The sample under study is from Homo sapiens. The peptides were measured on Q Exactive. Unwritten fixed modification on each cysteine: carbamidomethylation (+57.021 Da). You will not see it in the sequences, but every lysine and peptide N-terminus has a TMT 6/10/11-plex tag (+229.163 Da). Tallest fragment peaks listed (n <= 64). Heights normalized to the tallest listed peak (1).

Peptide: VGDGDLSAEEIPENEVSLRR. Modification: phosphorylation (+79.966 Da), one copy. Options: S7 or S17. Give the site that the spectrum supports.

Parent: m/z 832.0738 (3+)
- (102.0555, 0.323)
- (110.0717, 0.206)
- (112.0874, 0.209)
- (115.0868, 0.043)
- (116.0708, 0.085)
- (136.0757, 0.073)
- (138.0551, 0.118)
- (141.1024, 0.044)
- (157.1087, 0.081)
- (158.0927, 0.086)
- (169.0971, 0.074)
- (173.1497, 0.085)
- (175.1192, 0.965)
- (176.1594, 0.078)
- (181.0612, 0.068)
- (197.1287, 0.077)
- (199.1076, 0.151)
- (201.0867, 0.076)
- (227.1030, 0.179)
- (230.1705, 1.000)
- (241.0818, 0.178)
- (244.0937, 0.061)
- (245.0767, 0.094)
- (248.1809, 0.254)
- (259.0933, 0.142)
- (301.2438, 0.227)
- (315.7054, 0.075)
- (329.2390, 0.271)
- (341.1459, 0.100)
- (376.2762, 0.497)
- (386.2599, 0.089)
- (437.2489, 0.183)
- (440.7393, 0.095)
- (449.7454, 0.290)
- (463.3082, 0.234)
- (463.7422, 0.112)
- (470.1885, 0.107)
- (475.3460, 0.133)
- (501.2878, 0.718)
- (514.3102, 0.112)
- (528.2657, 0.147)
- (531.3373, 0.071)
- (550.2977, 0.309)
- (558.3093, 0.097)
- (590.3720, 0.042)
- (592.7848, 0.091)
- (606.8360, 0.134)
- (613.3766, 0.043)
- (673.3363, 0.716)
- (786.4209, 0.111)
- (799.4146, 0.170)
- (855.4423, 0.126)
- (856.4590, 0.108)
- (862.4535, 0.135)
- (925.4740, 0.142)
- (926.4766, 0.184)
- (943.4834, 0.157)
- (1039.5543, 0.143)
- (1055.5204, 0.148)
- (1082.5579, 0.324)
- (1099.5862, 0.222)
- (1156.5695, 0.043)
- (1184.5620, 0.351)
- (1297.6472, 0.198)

When tested against y7^2 at 437.2489, y9^2 at 550.2977 and y9 at 1099.5862, the placement at S7 holds and the placement at S17 does not. It sits on S7: VGDGDLS(ph)AEEIPENEVSLRR.

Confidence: 0.99
Fragment ions: 102.0555 is Imm-E, 112.0874 is Imm-R-NH3, 157.1087 is y1-H2O, 158.0927 is y1-NH3, 175.1192 is y1, 199.1076 is int PE-CO, 201.0867 is int AE, 227.1030 is int PE, 230.1705 is cleaved tag, 241.0818 is int EE-H2O, 244.0937 is int EN, 259.0933 is int EE, 301.2438 is a1, 315.7054 is y5^2, 329.2390 is b1, 341.1459 is int PEN, 386.2599 is b2, 437.2489 is y7^2, 470.1885 is int PENE, 501.2878 is b3, 514.3102 is y4-NH3, 531.3373 is y4, 550.2977 is y9^2, 558.3093 is b4, 606.8360 is y10^2, 613.3766 is y5-NH3, 673.3363 is b5, 786.4209 is b6, 799.4146 is precursor-H3PO4^3, 855.4423 is b7-H3PO4, 856.4590 is y7-NH3, 862.4535 is y15-H3PO4^2, 926.4766 is b8-H3PO4, 1055.5204 is b9-H3PO4, 1082.5579 is y9-NH3, 1099.5862 is y9, 1184.5620 is b10-H3PO4, 1297.6472 is b11-H3PO4